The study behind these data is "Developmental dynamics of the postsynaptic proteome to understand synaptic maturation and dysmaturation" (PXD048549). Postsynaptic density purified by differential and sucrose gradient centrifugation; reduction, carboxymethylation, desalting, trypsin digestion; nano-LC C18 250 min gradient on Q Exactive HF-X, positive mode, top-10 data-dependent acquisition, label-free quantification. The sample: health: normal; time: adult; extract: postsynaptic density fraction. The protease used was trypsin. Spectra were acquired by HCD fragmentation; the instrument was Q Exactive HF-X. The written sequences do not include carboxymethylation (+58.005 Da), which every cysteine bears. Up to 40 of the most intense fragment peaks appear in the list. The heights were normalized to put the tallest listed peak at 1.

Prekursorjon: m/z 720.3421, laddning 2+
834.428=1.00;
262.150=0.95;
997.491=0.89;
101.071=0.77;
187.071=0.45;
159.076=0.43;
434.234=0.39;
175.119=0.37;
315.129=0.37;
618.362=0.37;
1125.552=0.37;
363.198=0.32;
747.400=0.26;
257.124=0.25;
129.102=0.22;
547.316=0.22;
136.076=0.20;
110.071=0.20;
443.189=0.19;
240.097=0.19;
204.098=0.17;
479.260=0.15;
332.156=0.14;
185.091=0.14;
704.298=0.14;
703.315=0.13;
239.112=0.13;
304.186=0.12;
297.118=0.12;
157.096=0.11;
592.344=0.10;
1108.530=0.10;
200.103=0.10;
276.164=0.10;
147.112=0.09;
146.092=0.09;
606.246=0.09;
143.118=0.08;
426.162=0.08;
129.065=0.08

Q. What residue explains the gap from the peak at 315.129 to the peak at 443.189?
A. gap=128.060; residue=glutamine (Q); residue mass=128.059

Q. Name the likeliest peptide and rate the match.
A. DAQQYSEALASTR (99%)

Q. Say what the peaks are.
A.
101.071	Q immonium
136.076	Y immonium
159.076	a2
175.119	y1
187.071	b2
200.103	int. AQ
257.124	int. QQ
276.164	y2
297.118	b3-H2O
315.129	b3
363.198	y3
426.162	b4-NH3
434.234	y4
443.189	b4
547.316	y5
606.246	b5
747.400	y7
834.428	y8
997.491	y9
1108.530	y10-NH3
1125.552	y10

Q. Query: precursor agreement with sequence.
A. Since the calculated m/z is 720.3417, the error works out to +0.6 ppm.